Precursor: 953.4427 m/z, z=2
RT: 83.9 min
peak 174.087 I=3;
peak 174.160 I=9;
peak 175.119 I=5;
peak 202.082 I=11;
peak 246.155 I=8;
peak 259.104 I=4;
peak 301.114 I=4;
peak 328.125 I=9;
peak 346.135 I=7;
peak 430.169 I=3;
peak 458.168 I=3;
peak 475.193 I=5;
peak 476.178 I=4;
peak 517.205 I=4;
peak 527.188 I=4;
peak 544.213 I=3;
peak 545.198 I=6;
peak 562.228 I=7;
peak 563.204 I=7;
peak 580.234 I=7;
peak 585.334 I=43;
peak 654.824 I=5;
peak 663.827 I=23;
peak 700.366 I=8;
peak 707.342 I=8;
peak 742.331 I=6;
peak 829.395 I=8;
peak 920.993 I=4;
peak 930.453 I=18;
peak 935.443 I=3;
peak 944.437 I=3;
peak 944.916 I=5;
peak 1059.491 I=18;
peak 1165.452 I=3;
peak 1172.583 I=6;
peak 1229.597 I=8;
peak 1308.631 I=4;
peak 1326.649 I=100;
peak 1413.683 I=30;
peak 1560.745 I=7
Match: NSGSFSPGLETEDPLEAR
Probability correct: 0.99
Could also be: n/a
Monoisotopic mass: 1904.8752 Da; Share of listed intensity explained: 88%; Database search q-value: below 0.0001; Stretches of unproven order: N1-S2, P14-E16
Fragment ions:
mz,ion
174.09,a2
175.12,y1
202.08,b2
246.16,y2
259.10,b3
328.13,b4-H2O
346.14,b4
475.19,b5-H2O
476.18,b5-NH3
562.23,b6-H2O
563.20,b6-NH3
580.23,b6
585.33,y5
654.82,y12-H2O++
663.83,y12++
700.37,y6
707.34,y13++
829.40,y7
930.45,y8
944.44,p-H2O++
944.92,p-NH3++
1059.49,y9
1172.58,y10
1229.60,y11
1308.63,y12-H2O
1326.65,y12
1413.68,y13
1560.75,y14

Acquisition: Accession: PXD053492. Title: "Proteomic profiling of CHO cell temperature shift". This one is from Cricetulus griseus. Recorded for this sample: strain: CHO-K1 (monoclonal antibody producing); material: cells; medium: SFM-II; treatment: temperature shift to 31 °C. The digest was prepared with trypsin. Precursors were fragmented using HCD; instrument: Orbitrap Eclipse.